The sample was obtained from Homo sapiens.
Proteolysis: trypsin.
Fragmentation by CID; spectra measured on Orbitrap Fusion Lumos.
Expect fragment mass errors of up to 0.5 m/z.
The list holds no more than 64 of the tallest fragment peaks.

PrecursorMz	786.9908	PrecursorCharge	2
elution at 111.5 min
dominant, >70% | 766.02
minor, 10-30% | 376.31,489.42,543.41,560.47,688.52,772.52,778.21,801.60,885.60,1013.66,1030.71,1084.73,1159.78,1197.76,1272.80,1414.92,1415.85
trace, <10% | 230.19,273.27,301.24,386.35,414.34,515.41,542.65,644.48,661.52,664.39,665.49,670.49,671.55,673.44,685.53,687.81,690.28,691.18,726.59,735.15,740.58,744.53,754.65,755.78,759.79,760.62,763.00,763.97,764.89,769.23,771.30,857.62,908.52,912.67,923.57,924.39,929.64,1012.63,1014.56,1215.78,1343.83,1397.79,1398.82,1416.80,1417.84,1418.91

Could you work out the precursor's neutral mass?
1571.967 Da = 2 × (m/z − 1.00728).

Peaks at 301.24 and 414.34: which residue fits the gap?
Difference 113.10, in line with leucine or isoleucine (L/I) (residue mass 113.08).

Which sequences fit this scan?
(+229.16)-ALETQIQALK(+229.16)
P(correct): 99%
Other possibilities: none in contention

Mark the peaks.
y1 (376.31), y2 (489.42), y3 (560.47), y4 (688.52), y5 (801.60), y6 (929.64), y7 (1030.71), y8 (1159.78), y9 (1272.80), b1 (301.24), b2 (414.34), b3 (543.41), b4 (644.48), b5 (772.52), b6 (885.60), b7 (1013.66), b8 (1084.73), b9 (1197.76), y4-H2O (670.49), y4-NH3 (671.55), y6-NH3 (912.67), a1 (273.27), a2 (386.35), a3 (515.41), a5 (744.53), parent-H2O++ (778.21), b7 M+1 (1014.56)